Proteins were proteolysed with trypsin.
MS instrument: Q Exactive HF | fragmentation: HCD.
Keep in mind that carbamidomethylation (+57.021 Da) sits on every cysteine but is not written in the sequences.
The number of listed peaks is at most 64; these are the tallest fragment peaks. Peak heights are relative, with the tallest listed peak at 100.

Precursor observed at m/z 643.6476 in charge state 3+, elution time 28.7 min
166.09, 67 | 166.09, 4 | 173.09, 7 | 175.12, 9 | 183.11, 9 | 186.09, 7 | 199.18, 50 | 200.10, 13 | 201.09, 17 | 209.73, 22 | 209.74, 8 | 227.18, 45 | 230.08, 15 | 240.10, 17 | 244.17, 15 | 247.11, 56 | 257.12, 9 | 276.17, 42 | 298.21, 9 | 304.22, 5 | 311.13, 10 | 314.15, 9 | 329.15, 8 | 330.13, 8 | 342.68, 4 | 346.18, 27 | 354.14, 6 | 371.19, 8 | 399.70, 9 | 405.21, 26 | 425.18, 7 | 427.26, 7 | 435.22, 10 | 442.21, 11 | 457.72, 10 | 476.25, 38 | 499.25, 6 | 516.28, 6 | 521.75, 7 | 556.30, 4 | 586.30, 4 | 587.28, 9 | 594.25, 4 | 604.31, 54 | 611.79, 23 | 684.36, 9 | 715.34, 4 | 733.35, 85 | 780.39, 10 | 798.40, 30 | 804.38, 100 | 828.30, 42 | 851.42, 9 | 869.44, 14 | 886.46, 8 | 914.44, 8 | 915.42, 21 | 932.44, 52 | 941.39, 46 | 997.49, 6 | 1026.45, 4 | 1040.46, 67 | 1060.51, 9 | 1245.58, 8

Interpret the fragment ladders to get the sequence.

Neutral mass 1927.921 Da (precursor m/z 643.6476, 3+).

The y ladder begins at 19.018 (water plus a proton) and is read from the C-terminus:
y1 175.12: +156.10 = R
y2 276.17: +101.05 = T
y3 405.21: +129.04 = E
y4 476.25: +71.04 = A
y5 604.31: +128.06 = Q
y6 733.35: +129.04 = E
y7 804.38: +71.03 = A
y8 932.44: +128.06 = Q
y9 1060.51: +128.07 = Q
y? 1245.58: +185.07 = a mass that would fit A + N, or G + Q
The gap from the last y ion to the whole peptide (MH+) is 683.35, which corresponds to residues left unassigned

b ladder (N-terminus first), start = proton (1.007):
b2 227.18: +226.17 = perhaps L/I + L/I
b3 298.21: +71.03 = A
b4 427.26: +129.05 = E
b5 556.30: +129.04 = E
b? 684.36: +128.06 = a mass that would fit Q, or A + G
b? 798.40: +114.04 = perhaps N, or G + G
b? 869.44: +71.04 = A
b? 997.49: +128.05 = Q

That gives {226.17}AEE{128.06}{114.04}AQQAEQAETR; these steps do not settle the rest.

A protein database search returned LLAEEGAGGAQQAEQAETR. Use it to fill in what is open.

The gap of 226.17 is LL, calculated 226.168.
The gap of 128.06 is GA, calculated 128.059.
The gap of 114.04 is GG, calculated 114.043.
The peptide's calculated mass is 1927.924 Da.

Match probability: 0.99
Peak assignments: 173.09 [internal-AE-28] | 175.12 [y1] | 186.09 [internal-GAG] | 199.18 [a2] | 200.10 [internal-AQ] | 201.09 [internal-AE] | 227.18 [b2] | 257.12 [internal-QQ] | 276.17 [y2] | 298.21 [b3] | 311.13 [internal-QAE-18] | 314.15 [internal-GGAQ] | 329.15 [internal-QAE] | 330.13 [internal-AEE] | 405.21 [y3] | 427.26 [b4] | 457.72 [y8-18^2] | 476.25 [y4] | 521.75 [y9-18^2] | 556.30 [b5] | 586.30 [y5-18] | 587.28 [y5-17] | 604.31 [y5] | 684.36 [b7] | 715.34 [y6-18] | 733.35 [y6] | 780.39 [b9-18] | 798.40 [b9] | 804.38 [y7] | 851.42 [b10-18] | 869.44 [b10] | 914.44 [y8-18] | 915.42 [y8-17] | 932.44 [y8] | 997.49 [b11] | 1060.51 [y9] | 1245.58 [y12]